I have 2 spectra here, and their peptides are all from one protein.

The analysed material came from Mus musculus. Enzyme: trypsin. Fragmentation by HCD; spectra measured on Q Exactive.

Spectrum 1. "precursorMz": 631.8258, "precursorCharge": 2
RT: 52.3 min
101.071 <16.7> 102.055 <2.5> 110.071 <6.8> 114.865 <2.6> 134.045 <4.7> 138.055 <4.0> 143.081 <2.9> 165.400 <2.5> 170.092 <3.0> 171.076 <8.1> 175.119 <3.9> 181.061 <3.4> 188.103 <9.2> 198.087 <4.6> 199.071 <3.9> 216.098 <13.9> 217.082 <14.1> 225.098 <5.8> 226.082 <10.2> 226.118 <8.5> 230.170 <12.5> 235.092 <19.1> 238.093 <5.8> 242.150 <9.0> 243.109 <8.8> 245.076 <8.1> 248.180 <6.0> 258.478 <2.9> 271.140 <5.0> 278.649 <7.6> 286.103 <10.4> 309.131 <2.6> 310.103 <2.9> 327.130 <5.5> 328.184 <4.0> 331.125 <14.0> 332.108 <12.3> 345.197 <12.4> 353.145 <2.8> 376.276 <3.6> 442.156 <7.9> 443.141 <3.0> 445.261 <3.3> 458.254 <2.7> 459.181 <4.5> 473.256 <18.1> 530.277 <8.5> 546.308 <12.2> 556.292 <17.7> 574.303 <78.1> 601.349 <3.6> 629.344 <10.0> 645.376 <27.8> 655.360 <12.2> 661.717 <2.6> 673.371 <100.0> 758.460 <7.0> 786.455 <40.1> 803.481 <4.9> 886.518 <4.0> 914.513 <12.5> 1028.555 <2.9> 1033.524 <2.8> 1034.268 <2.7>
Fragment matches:
- 134.045: y_1+
- 235.092: y_2+
- 345.197: b_1+
- 473.256: b_2+
- 574.303: b_3+
- 673.371: b_4+
- 786.455: b_5+
- 914.513: b_6+
- 1028.555: b_7+
- 217.082: y_2-H2O+
- 331.125: y_3-H2O+
- 332.108: y_3-NH3+
- 459.181: y_4-H2O+
- 556.292: b_3-H2O+
- 655.360: b_4-H2O+
- 445.261: a_2+
- 546.308: a_3+
- 645.376: a_4+
- 758.460: a_5+
- 886.518: a_6+
- 188.103: int NT-CO
- 198.087: int NT-H2O
- 216.098: int NT
- 242.150: int IQ
- 243.109: int QN
- 101.071: immonium Q
- 230.170: tag ion
Suggested sequence: [+229.1629]-DQTVIQNTD
Probability correct: 0.99
Close rivals: n/a

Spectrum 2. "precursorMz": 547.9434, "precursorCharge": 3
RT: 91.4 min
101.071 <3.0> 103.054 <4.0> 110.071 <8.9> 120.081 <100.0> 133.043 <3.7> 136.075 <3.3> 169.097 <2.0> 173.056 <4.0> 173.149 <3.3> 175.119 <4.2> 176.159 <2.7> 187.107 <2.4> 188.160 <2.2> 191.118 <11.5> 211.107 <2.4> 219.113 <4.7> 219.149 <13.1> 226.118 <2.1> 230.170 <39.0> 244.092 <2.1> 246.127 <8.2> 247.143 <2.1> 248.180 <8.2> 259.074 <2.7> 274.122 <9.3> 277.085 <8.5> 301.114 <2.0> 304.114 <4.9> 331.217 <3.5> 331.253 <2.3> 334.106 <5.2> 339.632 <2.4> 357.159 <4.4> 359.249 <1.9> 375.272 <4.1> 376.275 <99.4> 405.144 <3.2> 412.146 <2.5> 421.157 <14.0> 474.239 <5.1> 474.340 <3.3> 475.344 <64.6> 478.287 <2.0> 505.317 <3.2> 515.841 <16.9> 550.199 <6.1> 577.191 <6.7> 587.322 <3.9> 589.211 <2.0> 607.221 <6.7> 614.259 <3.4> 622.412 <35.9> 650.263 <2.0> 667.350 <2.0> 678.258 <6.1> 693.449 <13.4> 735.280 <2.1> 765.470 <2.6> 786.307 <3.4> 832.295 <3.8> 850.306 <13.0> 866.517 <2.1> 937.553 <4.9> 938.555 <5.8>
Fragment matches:
- 376.275: y_1+
- 475.344: y_2+
- 622.412: y_3+
- 693.449: y_4+
- 274.122: b_2+
- 421.157: b_3+
- 550.199: b_4+
- 607.221: b_5+
- 678.258: b_6+
- 735.280: b_7+
- 850.306: b_8+
- 359.249: y_1-NH3+
- 357.159: b_3-CH4SO+
- 589.211: b_5-H2O+
- 614.259: b_6-CH4SO+
- 786.307: b_8-CH4SO+
- 832.295: b_8-H2O+
- 133.043: a_1+
- 246.127: a_2+
- 650.263: a_6+
- 173.056: int GD
- 191.118: int AF-CO
- 219.113: int AF
- 219.149: int FV-CO
- 244.092: int AGD
- 247.143: int FV
- 259.074: int M[+15.9949]E-H2O
- 277.085: int M[+15.9949]E
- 301.114: int GAGD
- 334.106: int M[+15.9949]EG
- 405.144: int M[+15.9949]EGA
- 120.081: immonium F
- 230.170: tag ion
Suggested sequence: C[+57.0215]LM[+15.9949]EGAGDVAFVK[+229.1629]
Probability correct: 0.99
Close rivals: n/a

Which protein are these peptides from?
Serotransferrin (TF, Q29443, Bos taurus).

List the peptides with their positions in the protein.
CLMEGAGDVAFVK (217-229), DQTVIQNTD (561-569).

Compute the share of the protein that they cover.
Of 704 residues, they cover 22 (3%).